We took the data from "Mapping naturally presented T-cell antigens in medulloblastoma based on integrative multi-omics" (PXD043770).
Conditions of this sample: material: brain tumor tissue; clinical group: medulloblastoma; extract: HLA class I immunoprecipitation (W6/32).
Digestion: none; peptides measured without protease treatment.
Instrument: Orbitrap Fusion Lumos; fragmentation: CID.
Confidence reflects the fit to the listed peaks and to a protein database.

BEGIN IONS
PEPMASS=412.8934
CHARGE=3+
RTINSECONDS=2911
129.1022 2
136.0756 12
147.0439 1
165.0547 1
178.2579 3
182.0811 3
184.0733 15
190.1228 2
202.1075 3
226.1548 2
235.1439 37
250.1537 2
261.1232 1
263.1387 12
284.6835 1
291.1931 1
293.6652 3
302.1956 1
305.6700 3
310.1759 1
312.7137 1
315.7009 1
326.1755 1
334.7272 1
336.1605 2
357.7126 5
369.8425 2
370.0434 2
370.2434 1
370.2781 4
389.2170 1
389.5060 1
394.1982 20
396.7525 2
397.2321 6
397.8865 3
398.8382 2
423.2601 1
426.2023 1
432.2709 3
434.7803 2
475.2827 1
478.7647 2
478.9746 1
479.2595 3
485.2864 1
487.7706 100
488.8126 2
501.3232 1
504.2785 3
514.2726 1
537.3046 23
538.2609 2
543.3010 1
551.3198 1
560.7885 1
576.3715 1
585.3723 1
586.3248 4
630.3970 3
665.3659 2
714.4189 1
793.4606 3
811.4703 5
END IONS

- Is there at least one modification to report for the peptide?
  The answer is no.

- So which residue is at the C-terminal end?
  Y, tyrosine.

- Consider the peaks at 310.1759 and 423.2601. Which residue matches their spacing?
  The interval measures 113.0842 and matches leucine or isoleucine (L/I), residue mass 113.0841.

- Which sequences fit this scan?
  1. YVYPKYLKY (99%)

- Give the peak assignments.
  {"487.7706": "y7++", "235.1439": "a2", "537.3046": "y8++", "136.0756": "Y immonium", "263.1387": "b2", "357.7126": "y5++", "811.4703": "y6", "586.3248": "y4", "182.0811": "y1", "293.6652": "y4++", "479.2595": "y7-NH3++", "630.3970": "internal PKYLK", "226.1548": "internal PK", "423.2601": "y3", "714.4189": "y5", "389.2170": "internal YPK", "310.1759": "y2", "326.1755": "b5++", "261.1232": "internal YP", "426.2023": "b3"}